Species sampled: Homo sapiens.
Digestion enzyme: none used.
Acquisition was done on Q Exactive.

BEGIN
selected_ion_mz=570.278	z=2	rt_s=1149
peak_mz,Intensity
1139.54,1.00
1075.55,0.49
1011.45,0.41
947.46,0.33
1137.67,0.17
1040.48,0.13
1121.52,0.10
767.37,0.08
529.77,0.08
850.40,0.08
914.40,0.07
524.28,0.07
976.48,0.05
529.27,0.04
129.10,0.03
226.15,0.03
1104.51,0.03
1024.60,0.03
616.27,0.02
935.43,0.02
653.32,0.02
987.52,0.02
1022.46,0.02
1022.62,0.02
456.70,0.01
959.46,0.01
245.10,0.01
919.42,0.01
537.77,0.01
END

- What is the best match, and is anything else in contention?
  KPM[+15.9949]NEYRSV
Reliability: very strong, 99%
Other contenders: none close

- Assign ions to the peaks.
  524.28 = y4 | 653.32 = y5 | 767.37 = y6 | 914.40 = y7 | 1011.45 = y8 | 226.15 = b2 | 616.27 = b5 | 935.43 = b7 | 1022.46 = b8 | 850.40 = y7-CH4SO | 947.46 = y8-CH4SO | 1139.54 = parent